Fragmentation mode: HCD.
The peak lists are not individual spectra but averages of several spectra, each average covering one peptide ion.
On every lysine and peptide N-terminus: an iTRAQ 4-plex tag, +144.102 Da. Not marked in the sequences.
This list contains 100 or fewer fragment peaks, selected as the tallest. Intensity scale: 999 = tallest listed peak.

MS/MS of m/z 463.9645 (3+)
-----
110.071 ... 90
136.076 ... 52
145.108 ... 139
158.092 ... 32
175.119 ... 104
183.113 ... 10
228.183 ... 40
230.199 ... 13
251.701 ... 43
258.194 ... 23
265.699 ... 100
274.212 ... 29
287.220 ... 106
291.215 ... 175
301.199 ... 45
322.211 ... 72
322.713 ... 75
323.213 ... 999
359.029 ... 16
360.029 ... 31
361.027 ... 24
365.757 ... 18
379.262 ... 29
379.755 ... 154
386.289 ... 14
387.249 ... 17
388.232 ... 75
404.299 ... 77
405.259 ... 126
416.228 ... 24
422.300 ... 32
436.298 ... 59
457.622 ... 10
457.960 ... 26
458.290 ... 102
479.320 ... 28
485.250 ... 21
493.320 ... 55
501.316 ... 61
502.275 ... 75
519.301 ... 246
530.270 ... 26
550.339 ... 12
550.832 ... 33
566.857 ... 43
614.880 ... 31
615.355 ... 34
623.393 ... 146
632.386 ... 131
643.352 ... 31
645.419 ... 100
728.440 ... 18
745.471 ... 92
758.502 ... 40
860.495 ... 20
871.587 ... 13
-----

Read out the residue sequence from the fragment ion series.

Charge 3+ and m/z 463.9645 put the neutral mass of the precursor at 1388.872 Da.

With water plus a proton (19.018) as the starting point, the y ladder from the C-terminus reads:
y1 291.215: +272.197 = K(+144.10)
y2 405.259: +114.044 = N
y3 519.301: +114.042 = N
y4 632.386: +113.085 = L/I
y5 745.471: +113.085 = L/I
y6 860.495: +115.024 = D
End of the y ladder to MH+: 529.38 = a mass that would fit K(+144.10) + L/I, after taking off the terminal +144.10

Starting from a proton (1.007), the b series reads from the N-terminus:
b1 258.194: +257.187 = L/I with the terminal +144.10
b3 645.419: +387.225 = a mass that would fit D + K(+144.10)
b4 758.502: +113.083 = L/I
b5 871.587: +113.085 = L/I
From the last b ion to the whole peptide (MH+, less water): 500.28 = an open gap

From b 258.194, y 860.495 and the neutral mass: 272.20 = K(+144.10)

The matched sequence, LKDILNNK, has a theoretical mass of 1388.872 Da. The mass differences alone cannot distinguish L from I.

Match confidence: 99%
Fragment matches: 145.11 -> intact tag; 230.20 -> a1; 258.19 -> b1; 265.70 -> b2 2+; 291.22 -> y1; 323.21 -> b3 2+; 379.76 -> b4 2+; 387.25 -> y2-H2O; 388.23 -> y2-NH3; 405.26 -> y2; 436.30 -> b5 2+; 457.96 -> p-H2O 3+; 458.29 -> p-NH3 3+; 493.32 -> b6 2+; 501.32 -> int. KDI; 502.28 -> y3-NH3; 519.30 -> y3; 550.34 -> b7 2+; 566.86 -> y7 2+; 615.36 -> y4-NH3; 632.39 -> y4; 645.42 -> b3; 728.44 -> y5-NH3; 745.47 -> y5; 758.50 -> b4; 860.50 -> y6; 871.59 -> b5